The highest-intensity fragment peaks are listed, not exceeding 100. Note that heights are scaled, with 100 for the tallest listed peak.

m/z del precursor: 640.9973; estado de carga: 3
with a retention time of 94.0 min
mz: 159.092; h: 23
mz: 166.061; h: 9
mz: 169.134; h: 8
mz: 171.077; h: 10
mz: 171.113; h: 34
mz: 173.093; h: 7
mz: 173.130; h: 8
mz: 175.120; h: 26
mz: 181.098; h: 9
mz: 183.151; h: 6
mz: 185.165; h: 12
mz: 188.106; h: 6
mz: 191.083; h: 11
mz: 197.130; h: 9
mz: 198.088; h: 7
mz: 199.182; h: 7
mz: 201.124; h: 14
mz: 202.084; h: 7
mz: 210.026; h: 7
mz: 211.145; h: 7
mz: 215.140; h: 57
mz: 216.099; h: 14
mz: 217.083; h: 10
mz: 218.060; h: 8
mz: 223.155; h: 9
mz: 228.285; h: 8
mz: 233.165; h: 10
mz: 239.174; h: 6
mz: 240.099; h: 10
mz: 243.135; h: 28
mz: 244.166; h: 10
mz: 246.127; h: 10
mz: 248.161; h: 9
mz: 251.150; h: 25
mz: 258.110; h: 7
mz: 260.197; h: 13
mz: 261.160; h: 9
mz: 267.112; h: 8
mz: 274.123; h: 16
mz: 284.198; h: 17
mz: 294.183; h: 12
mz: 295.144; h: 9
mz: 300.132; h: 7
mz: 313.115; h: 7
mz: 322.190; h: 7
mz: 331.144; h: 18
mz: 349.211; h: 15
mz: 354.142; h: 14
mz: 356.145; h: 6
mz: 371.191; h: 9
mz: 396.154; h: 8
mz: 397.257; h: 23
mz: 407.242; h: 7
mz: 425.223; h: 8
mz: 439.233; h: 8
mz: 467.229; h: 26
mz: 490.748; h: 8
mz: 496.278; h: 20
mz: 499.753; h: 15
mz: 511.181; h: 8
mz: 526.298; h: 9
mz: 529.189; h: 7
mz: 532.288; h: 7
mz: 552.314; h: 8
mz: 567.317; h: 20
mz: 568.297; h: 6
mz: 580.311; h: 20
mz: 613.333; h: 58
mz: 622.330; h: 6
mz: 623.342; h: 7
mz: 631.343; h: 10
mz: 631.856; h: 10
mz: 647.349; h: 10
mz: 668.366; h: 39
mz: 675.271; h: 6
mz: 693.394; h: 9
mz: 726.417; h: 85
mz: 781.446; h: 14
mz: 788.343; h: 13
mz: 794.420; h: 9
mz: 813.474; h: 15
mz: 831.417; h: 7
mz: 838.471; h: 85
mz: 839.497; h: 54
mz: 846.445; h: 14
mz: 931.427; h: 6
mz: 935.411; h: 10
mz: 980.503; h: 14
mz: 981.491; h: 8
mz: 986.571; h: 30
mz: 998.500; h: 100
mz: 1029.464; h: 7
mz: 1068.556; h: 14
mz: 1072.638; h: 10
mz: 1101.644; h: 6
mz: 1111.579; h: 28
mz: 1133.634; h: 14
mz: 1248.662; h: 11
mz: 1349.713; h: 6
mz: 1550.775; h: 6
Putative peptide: LEQSNTDFFILSEHIK, 99%
PTMs: none | Calculated mass: 1919.9629 Da | Error: +3.7 ppm | Explained intensity: 32% | Source protein: PX domain-containing protein (A0A8R2C8T5) | Protein's organism: Bombyx mori | Order taken from the database: L1-E2, S4-N5, I15-K16
Annotated peaks: 215.140 (a2) | 243.135 (b2) | 260.197 (y2) | 354.142 (SEH internal) | 371.191 (b3) | 397.257 (y3) | 467.229 (LSEH internal) | 526.298 (y4) | 567.317 (y9(2+)) | 613.333 (y5) | 726.417 (y6) | 788.343 (b7) | 831.417 (y14-NH3(2+)) | 839.497 (y7) | 935.411 (b8) | 986.571 (y8) | 1133.634 (y9) | 1248.662 (y10) | 1349.713 (y11) | 1550.775 (y13)

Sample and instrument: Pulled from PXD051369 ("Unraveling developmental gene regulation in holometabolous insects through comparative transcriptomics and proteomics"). The sample was sourced from Bombyx mori. Conditions of this sample: material: whole animal; time: pupa, day 3 post-pupation; stage: pupa. Digestion of the proteins employed trypsin. These are HCD spectra acquired on Orbitrap Exploris 480.